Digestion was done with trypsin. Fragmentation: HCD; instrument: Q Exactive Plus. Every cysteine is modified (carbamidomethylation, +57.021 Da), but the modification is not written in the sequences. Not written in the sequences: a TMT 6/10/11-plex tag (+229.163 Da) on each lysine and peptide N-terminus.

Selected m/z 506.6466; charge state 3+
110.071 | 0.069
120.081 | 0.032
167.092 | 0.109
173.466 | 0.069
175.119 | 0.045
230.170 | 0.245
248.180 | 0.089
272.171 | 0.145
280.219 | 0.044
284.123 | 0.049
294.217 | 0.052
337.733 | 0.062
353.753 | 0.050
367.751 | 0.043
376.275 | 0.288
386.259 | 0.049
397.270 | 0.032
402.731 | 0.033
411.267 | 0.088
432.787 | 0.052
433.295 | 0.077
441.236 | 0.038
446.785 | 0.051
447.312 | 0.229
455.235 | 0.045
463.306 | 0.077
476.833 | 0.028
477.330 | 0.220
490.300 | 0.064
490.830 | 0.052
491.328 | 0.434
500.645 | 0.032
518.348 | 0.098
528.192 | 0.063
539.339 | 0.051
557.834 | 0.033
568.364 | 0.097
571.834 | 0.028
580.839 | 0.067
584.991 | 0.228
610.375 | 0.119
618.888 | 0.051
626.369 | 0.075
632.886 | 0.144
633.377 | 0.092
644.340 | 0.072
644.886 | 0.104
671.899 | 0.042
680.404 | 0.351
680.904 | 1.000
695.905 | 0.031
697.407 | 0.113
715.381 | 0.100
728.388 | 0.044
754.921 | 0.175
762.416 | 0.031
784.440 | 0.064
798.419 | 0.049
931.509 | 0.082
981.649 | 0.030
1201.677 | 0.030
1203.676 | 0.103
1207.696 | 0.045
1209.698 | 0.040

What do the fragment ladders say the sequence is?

The uncharged mass of the precursor at m/z 506.6466 (3+) is 1516.918 Da.

y-ion series, C-terminus onward, starting at 19.018 (water plus a proton):
y1 376.275: +357.257 = K(+229.16)
y2 539.339: +163.064 = Y
y3 626.369: +87.030 = S
y4 697.407: +71.038 = A
y5 784.440: +87.033 = S
y6 931.509: +147.069 = F
Delta mass, final y ion to intact peptide (MH+): 586.42 = K(+229.16) with the terminal +229.16

Spectrum assigned to KFSASYK (calc. 1516.922 Da).

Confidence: confident
Annotation: F immonium = 120.081 | tag ion = 230.170 | b1++ = 294.217 | b2++ = 367.751 | y1 = 376.275 | b3++ = 411.267 | b4++ = 446.785 | b5++ = 490.300 | parent-H2O+++ = 500.645 | y2 = 539.339 | b6++ = 571.834 | y3 = 626.369 | y4 = 697.407 | y5 = 784.440 | y6 = 931.509